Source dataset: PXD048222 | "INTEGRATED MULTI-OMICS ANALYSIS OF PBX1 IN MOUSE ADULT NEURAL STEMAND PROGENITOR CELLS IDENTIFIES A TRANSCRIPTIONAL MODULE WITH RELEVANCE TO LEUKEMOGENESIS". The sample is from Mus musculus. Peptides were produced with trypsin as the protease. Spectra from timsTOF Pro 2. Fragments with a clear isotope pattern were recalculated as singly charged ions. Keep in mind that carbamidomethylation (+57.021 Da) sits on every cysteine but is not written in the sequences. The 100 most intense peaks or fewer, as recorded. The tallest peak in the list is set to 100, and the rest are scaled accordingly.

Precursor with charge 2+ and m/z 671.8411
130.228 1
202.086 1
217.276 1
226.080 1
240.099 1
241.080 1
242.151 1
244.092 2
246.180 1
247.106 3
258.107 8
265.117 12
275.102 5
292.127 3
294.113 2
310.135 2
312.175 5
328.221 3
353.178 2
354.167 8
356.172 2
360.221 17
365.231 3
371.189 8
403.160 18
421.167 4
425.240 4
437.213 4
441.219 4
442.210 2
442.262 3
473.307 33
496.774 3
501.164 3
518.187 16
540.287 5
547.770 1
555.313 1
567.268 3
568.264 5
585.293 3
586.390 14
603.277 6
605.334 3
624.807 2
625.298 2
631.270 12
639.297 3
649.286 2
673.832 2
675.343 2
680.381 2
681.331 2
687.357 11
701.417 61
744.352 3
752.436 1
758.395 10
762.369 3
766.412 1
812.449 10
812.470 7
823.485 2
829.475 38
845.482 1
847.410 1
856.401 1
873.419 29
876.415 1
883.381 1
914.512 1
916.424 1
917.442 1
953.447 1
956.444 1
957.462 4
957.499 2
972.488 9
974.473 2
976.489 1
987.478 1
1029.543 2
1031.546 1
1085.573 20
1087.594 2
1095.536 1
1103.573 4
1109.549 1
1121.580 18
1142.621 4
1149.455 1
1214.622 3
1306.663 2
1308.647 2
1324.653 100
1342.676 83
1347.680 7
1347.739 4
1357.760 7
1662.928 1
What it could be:
1) QELVDAFVEHR - confident
Modifications: none
Chemical formula: C59H91N17O19
Calculated monoisotopic mass: 1341.6677 Da
Mass error: -0.0 ppm
Intensity explained: 31%
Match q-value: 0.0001
From protein: Clustered mitochondria protein homolog (Cluh, Q5SW19)
Residues: 606-616
Taxon: Mus musculus
Measured neutral mass: 1341.668 Da
Order taken from the database: H10-R11
What each peak is: 312.175 (y2), 441.219 (y3), 540.287 (y4), 687.357 (y5), 758.395 (y6), 873.419 (y7), 437.213 (y7++), 972.488 (y8), 1085.573 (y9), 1214.622 (y10), 258.107 (b2), 371.189 (b3), 585.293 (b5), 856.401 (y7-NH3), 240.099 (b2-H2O), 241.080 (b2-NH3), 353.178 (b3-H2O), 354.167 (b3-NH3), 567.268 (b5-H2O), 568.264 (b5-NH3), 639.297 (b6-NH3), 1342.676 (p)